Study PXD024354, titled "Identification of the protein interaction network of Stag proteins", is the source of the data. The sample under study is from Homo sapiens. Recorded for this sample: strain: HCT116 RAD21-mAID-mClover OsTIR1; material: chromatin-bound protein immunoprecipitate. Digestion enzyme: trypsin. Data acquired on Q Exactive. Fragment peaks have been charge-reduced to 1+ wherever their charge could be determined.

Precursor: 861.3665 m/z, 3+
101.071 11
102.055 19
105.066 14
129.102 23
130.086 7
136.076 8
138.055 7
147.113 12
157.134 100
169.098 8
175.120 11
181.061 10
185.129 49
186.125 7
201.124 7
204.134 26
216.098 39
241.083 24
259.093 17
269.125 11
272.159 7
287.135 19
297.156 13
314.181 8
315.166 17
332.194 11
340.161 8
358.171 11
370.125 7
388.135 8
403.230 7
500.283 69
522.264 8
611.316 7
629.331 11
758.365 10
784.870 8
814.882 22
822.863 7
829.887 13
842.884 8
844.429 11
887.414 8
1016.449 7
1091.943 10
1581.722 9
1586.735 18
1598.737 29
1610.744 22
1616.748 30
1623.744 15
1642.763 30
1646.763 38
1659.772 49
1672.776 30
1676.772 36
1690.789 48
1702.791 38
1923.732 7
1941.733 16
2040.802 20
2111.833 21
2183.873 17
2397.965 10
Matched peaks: 147.113 is y_1, 204.134 is y_2, 332.194 is y_3, 403.230 is y_4, 500.283 is y_5, 629.331 is y_6, 315.166 is y_6++, 758.365 is y_7, 887.414 is y_8, 1016.449 is y_9, 1941.733 is y_16, 2040.802 is y_17, 2111.833 is y_18, 1091.943 is y_19++, 2397.965 is y_21, 185.129 is b_2, 272.159 is b_3, 129.102 is y_1-H2O, 130.086 is y_1-NH3, 186.125 is y_2-H2O, 314.181 is y_3-H2O, 611.316 is y_6-H2O, 1923.732 is y_16-H2O, 157.134 is a_2, 269.125 is internal-SQA-H2O, 287.135 is internal-SQA, 297.156 is internal-PAQ, 358.171 is internal-SQAA, 370.125 is internal-EEE-H2O, 388.135 is internal-EEE, 101.071 is imm Q, 102.055 is imm E
Likeliest peptide: ALSQAAVEEEEEEEEEEEPAQGK and a sodium ion in place of a proton (+21.982 Da), position not fixed by the fragments
Confidence: 90%
Taxon: Homo sapiens
Observed mass: 2581.078 Da